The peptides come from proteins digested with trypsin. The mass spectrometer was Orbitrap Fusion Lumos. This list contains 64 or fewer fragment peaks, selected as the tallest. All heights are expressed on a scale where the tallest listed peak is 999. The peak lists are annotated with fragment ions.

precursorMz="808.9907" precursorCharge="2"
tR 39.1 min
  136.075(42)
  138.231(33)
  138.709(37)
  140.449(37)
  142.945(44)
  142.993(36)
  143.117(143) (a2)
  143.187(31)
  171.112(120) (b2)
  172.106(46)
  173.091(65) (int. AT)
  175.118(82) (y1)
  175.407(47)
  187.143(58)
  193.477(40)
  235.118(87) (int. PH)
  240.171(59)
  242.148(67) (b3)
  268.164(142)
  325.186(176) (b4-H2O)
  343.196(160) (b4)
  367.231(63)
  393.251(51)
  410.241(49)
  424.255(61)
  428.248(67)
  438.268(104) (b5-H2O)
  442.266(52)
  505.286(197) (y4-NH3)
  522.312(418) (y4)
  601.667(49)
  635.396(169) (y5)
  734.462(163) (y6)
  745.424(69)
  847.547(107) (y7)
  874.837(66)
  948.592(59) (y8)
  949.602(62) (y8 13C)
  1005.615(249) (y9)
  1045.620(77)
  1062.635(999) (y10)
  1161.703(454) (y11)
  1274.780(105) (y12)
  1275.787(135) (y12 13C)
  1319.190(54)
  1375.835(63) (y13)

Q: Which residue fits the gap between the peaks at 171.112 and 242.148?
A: The gap comes to 71.036. The residue that fits is alanine (A), residue mass 71.037.

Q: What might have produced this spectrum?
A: GIATLVGGTIVIPHLR, 99%